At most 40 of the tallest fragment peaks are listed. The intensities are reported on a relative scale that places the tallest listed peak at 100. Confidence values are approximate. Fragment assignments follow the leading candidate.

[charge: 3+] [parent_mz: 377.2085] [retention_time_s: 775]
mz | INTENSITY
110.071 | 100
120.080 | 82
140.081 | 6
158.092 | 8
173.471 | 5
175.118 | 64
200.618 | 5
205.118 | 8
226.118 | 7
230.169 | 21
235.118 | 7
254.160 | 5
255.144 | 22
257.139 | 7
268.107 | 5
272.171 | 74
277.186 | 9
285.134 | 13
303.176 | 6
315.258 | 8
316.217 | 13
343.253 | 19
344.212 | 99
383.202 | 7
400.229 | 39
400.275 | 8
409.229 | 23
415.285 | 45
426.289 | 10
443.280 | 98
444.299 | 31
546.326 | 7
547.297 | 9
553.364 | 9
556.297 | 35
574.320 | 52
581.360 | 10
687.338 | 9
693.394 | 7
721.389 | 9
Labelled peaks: 175.118 (y1), 272.171 (y2), 409.229 (y3), 205.118 (y3^2+), 556.297 (y4), 687.338 (y5), 344.212 (b1), 443.280 (b2), 574.320 (b3), 721.389 (b4), 158.092 (y1-NH3), 254.160 (y2-H2O), 255.144 (y2-NH3), 316.217 (a1), 415.285 (a2), 546.326 (a3), 693.394 (a4), 235.118 (internal-HP), 257.139 (internal-FH-CO), 285.134 (internal-FH), 110.071 (imm. H), 120.080 (imm. F), 230.169 (tag ion)
Peptide call: (+229.16)-NVMFHPR [firm]
Modifications: a TMT 6/10/11-plex tag on the N-terminus; Calculated mass: 1128.6065 Da; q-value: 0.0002; Protein's organism: Chaetomium thermophilum; Precursor neutral mass: 1128.604 Da; Order not shown by the fragments: none

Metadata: This sample is of Thermochaetoides thermophila origin. The sample: strain: CGMCC 3.17990; material: mycelium; medium: CCM medium; time: 3 days growth; temperature: 30, 50 and 55 °C mixed in one TMT set; fraction: 10. Cleavage enzyme: trypsin. The peptide ions were fragmented by HCD; the mass spectrometer was Q Exactive Plus.